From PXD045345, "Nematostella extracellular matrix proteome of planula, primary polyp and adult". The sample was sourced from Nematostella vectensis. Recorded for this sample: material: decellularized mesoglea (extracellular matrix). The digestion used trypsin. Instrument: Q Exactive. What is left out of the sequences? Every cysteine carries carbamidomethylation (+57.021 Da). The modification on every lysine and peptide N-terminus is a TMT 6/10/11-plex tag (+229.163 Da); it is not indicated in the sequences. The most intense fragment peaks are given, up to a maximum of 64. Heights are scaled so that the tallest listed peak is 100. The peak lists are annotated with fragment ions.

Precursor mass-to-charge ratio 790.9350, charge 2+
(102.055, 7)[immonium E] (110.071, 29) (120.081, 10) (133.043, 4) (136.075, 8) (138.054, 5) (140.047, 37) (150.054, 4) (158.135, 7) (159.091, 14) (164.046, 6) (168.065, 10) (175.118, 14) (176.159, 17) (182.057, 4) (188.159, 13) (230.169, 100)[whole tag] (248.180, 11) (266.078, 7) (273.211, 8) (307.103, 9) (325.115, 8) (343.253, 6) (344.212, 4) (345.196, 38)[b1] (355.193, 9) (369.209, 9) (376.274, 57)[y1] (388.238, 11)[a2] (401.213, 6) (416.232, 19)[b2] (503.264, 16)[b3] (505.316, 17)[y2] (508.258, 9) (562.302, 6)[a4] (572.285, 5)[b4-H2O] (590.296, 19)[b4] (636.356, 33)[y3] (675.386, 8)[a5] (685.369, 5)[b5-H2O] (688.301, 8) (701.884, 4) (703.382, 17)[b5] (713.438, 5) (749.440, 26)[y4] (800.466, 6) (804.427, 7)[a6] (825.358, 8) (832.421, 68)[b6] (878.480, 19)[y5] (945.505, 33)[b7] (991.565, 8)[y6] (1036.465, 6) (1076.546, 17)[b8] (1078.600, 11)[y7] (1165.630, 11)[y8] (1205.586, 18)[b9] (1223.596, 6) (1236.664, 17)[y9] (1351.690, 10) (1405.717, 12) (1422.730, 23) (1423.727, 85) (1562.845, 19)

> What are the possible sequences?
DASSLEIMEK (0.99)

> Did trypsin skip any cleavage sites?
The peptide contains none.

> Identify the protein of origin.
Septin-type G domain-containing protein (NEMVEDRAFT_v1g223708, A7T898), residues 99 to 108.

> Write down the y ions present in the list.
y1, y2, y3, y4, y5, y6, y7, y8 and y9.